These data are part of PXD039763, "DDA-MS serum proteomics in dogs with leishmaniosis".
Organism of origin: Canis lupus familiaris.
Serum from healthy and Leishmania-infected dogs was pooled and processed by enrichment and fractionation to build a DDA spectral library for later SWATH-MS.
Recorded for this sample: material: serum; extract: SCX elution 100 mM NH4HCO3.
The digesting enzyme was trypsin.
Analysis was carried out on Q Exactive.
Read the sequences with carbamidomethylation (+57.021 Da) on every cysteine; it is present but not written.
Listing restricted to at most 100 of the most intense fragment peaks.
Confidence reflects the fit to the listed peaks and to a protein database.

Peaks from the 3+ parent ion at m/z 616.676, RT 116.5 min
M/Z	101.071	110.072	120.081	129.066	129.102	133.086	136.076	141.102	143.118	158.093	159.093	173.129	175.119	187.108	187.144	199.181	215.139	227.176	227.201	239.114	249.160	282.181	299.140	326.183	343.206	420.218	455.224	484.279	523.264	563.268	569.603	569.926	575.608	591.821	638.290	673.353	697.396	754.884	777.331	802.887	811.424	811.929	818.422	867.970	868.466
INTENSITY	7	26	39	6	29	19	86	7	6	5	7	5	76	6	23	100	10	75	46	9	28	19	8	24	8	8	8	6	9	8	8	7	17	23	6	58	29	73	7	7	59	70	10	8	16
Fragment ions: 199.18 a2; 136.08 immonium Y; 175.12 y1; 227.18 b2; 754.88 y13²⁺; 811.93 y14²⁺ isotope; 811.42 y14²⁺; 673.35 y12²⁺; 697.40 y7; 326.18 y3-NH3; 591.82 y11²⁺; 282.18 internal-IPA; 868.47 y15²⁺ isotope; 343.21 y3; 867.97 y15²⁺; 484.28 y9²⁺; 158.09 y1-NH3
Suggested sequence: LLIYYTNNRPSGIPAR
Certainty: confident
Modified residues: none
Elemental formula: C84H134N24O23
Monoisotopic mass: 1847.0054 Da
Observed mass: 1847.006 Da
Stretches of unproven order: T6-N7, N8-R9, P10-I13, P14-A15